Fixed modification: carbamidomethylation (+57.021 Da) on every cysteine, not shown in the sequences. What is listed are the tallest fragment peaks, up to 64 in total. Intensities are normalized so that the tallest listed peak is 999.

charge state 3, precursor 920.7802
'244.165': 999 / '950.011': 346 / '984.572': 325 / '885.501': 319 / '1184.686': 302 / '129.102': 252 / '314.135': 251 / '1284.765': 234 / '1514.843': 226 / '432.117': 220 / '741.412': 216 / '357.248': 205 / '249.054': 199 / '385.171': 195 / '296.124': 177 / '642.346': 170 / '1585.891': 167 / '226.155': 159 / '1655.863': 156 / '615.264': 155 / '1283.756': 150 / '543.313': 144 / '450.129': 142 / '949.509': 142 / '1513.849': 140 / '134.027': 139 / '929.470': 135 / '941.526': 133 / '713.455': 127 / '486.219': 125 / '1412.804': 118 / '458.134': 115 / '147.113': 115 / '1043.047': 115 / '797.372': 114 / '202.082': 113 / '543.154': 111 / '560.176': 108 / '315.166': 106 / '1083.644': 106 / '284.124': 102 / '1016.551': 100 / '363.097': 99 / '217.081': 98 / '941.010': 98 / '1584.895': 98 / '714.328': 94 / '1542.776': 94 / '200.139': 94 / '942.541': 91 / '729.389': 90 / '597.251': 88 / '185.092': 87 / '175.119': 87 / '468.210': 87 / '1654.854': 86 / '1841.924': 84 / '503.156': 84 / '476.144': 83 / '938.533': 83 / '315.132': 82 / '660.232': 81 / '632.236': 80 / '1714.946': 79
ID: CSN[Deamidated]SAGVGEPSEATEVTVVGDKLDIPK [99%]
Formula: C115H190N30O46S; Calculated monoisotopic mass: 2759.3171 Da; Precursor error: +0.6 ppm; Protein match: Myomesin-1 (MYOM1, P52179); Location: 714-740; Measured neutral mass: 2759.319 Da; Residues whose order the peaks leave open: C1-N3, A5-E9, P10-E12, G20-D21, K22-D24
Labelled peaks:
- y1+ +K, 147.113
- y2+ +P, 244.165
- y3+ +I, 357.248
- y6+ +KLD, 713.455
- y8+ +GD, 885.501
- y9+ +V, 984.572
- y10+ +V, 1083.644
- y11+ +T, 1184.686
- y12+ +V, 1283.756
- y13+ +E, 1412.804
- y14+ +T, 1513.849
- y15+ +A, 1584.895
- y18++ +PSE, 949.509
- b3+ +CSN[Deamidated], 363.097
- b4+ +S, 450.129
- y1-H2O+, 129.102
- y2-H2O+, 226.155
- b4-H2O+, 432.117
- b5-H2O+, 503.156
- b6-H2O+, 560.176
- b7-NH3+, 660.232
- internal PS, 185.092
- internal SE, 217.081
- internal GEP, 284.124
- internal EPS-H2O, 296.124
- internal EPS, 314.135
- internal SAGV, 315.166
- internal PSEA, 385.171
- internal PSEAT, 486.219
- internal PSEATE, 615.264
- y12+ isotope, 1284.765
- y14+ isotope, 1514.843
- y15+ isotope, 1585.891

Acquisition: Origin (species): Homo sapiens. Sample details: clinical group: histologically normal; time: fetal; material: heart; extract: basic reversed-phase peptide fractionation; method: basic reversed-phase fractionation, LTQ Orbitrap Elite; fraction: 22. Protein cleavage by trypsin. Precursors were fragmented using HCD.